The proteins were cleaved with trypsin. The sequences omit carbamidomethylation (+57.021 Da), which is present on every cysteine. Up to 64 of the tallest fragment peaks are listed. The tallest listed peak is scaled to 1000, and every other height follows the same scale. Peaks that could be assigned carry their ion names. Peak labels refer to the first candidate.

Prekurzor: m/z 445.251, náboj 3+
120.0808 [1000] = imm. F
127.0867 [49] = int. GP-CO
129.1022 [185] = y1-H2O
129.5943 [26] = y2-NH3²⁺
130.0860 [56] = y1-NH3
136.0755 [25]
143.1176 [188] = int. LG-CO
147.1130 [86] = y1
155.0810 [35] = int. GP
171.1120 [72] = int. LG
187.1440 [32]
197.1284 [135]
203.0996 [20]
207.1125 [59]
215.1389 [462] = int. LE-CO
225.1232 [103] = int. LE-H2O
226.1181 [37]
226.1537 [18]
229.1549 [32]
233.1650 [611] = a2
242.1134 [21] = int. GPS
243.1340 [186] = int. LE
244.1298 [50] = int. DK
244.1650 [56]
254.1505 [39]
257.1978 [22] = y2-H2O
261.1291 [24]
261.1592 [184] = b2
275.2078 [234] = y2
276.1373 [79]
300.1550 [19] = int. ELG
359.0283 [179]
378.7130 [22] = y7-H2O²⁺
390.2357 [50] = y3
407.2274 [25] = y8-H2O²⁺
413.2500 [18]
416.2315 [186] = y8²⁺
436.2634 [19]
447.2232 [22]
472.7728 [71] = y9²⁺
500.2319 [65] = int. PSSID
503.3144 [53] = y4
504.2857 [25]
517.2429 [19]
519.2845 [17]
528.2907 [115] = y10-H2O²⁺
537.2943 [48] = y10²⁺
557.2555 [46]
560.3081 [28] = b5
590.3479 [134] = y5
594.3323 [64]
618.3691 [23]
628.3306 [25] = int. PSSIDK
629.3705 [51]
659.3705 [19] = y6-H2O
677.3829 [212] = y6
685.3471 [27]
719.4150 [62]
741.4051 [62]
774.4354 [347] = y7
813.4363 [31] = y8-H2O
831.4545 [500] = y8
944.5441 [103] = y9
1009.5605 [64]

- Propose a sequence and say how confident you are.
  FLELGPSSIDKK
Probability: 0.99

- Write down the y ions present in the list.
  y1, y2, y3, y4, y5, y6, y7, y8, y9 and y10.

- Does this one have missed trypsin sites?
  Missed cleavage count: 1; located after K11.

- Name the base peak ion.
  The identity of the m/z 120.0808 peak is imm. F: the immonium ion of phenylalanine.

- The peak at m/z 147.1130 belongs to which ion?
  For m/z 147.1130, the assignment is y1: the last residue (K), charge 1+.